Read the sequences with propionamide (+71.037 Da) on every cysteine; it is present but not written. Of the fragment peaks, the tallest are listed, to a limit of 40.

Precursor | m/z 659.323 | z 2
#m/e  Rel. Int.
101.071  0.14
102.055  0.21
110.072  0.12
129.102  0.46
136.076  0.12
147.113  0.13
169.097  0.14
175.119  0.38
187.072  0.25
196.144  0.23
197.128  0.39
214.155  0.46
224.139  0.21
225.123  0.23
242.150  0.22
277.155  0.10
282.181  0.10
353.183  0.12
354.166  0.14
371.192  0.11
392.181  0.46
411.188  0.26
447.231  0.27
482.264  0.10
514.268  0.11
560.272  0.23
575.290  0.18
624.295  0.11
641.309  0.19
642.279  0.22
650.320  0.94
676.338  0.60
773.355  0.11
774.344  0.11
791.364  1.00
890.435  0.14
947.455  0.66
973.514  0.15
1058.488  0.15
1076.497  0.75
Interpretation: QLEGVDTQGTNR, probability 99%
Modifications: none
Explained intensity: 70%
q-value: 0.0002
Protein match: Histone-lysine N-methyltransferase SETD1A (SETD1A, O15047)
Location: 1520-1531
Species: Homo sapiens
Neutral mass: 1316.631 Da
What each peak is:
ion	m/z
y(7)	791.364
parent-H2O 2+	650.320
y(10)	1076.497
y(9)	947.455
y(6)	676.338
a(2)	214.155
y(1)	175.119
y(4)	447.231
b(4)-NH3	411.188
internal-EG	187.072
b(2)-NH3	225.123
b(2)	242.150
b(2)-H2O	224.139
Imm-E	102.055
y(5)	575.290
y(10)-H2O	1058.488
y(8)	890.435
a(1)	101.071
b(3)-NH3	354.166
b(3)-H2O	353.183
y(7)-NH3	774.344
b(6)-H2O	624.295
y(7)-H2O	773.355
b(3)	371.192

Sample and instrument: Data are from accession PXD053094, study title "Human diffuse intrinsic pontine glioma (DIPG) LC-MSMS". The material is from Homo sapiens. Protease used: trypsin. Mass spectrometer Q Exactive HF, fragmentation HCD.